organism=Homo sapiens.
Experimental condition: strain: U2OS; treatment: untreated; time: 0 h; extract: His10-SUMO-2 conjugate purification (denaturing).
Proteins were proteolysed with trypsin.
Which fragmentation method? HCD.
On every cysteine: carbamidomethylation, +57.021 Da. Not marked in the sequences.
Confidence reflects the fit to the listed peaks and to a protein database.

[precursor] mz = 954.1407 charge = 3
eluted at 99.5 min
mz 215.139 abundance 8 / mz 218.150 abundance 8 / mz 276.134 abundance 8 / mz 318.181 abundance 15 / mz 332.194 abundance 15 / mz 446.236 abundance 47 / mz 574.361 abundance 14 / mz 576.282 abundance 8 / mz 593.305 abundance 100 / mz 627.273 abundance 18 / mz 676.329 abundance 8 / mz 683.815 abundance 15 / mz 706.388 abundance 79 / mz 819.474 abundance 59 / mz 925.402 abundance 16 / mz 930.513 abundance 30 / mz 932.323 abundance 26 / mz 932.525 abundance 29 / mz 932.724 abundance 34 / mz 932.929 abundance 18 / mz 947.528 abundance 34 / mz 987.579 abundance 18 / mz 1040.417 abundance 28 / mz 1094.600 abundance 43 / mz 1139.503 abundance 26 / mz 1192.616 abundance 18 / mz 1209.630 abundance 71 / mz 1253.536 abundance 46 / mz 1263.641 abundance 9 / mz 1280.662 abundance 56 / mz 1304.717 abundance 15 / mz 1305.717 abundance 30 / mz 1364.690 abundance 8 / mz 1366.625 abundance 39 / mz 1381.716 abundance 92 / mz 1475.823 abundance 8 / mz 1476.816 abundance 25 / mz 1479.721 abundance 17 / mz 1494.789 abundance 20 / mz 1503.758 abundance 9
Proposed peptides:
1. LKM(ox)EEYDDVNLLTADFQLLFNNAK, probability 0.99
Molecular formula: C128H198N30O42S
Precursor error: +0.1 ppm
Taxon: Homo sapiens
Residues whose order the peaks leave open: L1-D7, A23-K24
Peak assignments: internal LT 215.139, y2+ 218.150, internal FQ 276.134, y3+ 332.194, y4+ 446.236, y5-NH3+ 576.282, y5+ 593.305, b10++ 627.273, b11++ 683.815, y6+ 706.388, y7+ 819.474, b7+ 925.402, y8-NH3+ 930.513, y8+ 947.528, b8+ 1040.417, y9+ 1094.600, b9+ 1139.503, y10-NH3+ 1192.616, y10+ 1209.630, b10+ 1253.536, y11-NH3+ 1263.641, y11+ 1280.662, y12-NH3+ 1364.690, b11+ 1366.625, y12+ 1381.716, b12+ 1479.721, y13+ 1494.789